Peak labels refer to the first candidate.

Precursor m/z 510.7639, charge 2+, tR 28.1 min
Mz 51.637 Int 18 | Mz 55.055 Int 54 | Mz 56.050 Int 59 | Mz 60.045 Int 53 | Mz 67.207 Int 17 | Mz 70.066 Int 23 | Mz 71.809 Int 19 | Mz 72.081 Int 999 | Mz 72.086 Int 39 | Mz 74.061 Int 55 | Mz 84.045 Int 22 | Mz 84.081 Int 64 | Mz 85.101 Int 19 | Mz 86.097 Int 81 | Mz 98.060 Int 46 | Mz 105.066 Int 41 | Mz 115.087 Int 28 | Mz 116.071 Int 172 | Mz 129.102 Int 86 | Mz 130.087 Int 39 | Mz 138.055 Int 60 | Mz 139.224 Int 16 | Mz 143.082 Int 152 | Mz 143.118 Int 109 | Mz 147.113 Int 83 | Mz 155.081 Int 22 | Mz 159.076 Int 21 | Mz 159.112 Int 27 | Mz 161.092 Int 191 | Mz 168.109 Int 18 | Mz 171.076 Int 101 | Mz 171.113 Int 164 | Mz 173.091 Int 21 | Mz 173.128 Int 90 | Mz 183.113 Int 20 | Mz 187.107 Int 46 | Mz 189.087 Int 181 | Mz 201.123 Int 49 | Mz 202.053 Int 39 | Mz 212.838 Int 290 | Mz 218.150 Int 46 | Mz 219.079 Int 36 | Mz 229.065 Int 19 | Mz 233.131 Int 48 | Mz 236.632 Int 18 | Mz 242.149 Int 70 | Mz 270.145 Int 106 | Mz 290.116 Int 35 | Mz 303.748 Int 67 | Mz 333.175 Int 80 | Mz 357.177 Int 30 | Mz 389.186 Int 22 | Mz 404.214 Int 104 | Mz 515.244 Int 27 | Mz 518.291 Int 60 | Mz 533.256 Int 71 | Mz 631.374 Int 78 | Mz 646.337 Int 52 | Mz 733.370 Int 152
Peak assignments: immonium V (72.081), a2 (161.092), b2 (189.087), y7 (733.370), b3-H2O (270.145), y4 (404.214), b2-H2O (171.076), int(TV-CO) (173.128), y1-H2O (129.102), y1 (147.113), immonium L/I (86.097), y3 (333.175), y5 (533.256), immonium K-NH3 (84.081), immonium T (74.061), a1 (60.045), y6 (646.337), int(TV) (201.123), int(VS) (187.107), y1-NH3 (130.087), b4-H2O (357.177), int(VS-CO) (159.112), y5-H2O (515.244), immonium E-H2O (84.045), int(TV-H2O) (183.113)
ID: STVSIEAGEK
Assignment confidence: very high
Modified residues: none; Theoretical neutral mass: 1019.5135 Da; Explained intensity: 59%; Precursor neutral mass: 1019.513 Da; Residues the ladder does not order: S1-T2, G8-E9

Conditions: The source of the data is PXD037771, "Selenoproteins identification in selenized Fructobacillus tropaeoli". Taxonomy: Fructobacillus tropaeoli. Conditions of this sample: strain: CRL 2034; material: cell-free extract; medium: MRSf; time: 24 h growth; extract: size-exclusion chromatography selenium peak fraction, trypsin digest. Protease for the digest: trypsin. Spectra were recorded on Q Exactive HF using HCD fragmentation.